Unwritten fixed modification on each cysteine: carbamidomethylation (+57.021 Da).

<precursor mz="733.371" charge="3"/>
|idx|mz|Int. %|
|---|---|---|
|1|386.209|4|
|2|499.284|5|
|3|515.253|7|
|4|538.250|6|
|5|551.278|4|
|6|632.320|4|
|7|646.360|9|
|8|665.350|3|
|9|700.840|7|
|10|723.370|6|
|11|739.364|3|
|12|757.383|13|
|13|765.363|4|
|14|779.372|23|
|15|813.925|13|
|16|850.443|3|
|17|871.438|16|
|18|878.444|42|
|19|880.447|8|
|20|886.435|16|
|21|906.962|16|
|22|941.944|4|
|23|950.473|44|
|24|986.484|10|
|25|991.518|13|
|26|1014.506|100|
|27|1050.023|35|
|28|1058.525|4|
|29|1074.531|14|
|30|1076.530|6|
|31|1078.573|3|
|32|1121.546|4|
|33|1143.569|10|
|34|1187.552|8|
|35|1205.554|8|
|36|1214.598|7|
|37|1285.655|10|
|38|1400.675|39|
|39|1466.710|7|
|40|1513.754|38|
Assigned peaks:
- 538.250: y(4)
- 723.370: y(6) +GK
- 886.435: y(7) +Y
- 1143.569: y(9) +EK
- 1214.598: y(10) +A
- 1285.655: y(11) +A
- 1400.675: y(12) +D
- 700.840: y(12) 2+
- 1513.754: y(13) +L
- 757.383: y(13) 2+
- 813.925: y(14) 2+ +I
- 871.438: y(15) 2+ +D
- 906.962: y(16) 2+ +A
- 950.473: y(17) 2+ +S
- 1050.023: y(20) 2+ +AGA
- 386.209: b(5)
Sequences that fit:
#1 VAGASADILDAAEKYGKFDEK | 0.99
Modified residues: none
Formula: C97H152N24O34
Calculated mass: 2197.0903 Da
Cleavages seen: 13 of 20
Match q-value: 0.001

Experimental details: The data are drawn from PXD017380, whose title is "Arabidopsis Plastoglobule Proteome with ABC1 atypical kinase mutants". Sample from Arabidopsis thaliana. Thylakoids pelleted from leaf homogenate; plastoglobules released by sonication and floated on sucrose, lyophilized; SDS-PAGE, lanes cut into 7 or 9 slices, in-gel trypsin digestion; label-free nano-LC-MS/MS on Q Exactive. Recorded for this sample: strain: Col-0; time: 2.5 weeks growth; medium: soil, 16 hour photoperiod. Proteins were cut into peptides with trypsin. Instrument: Q Exactive.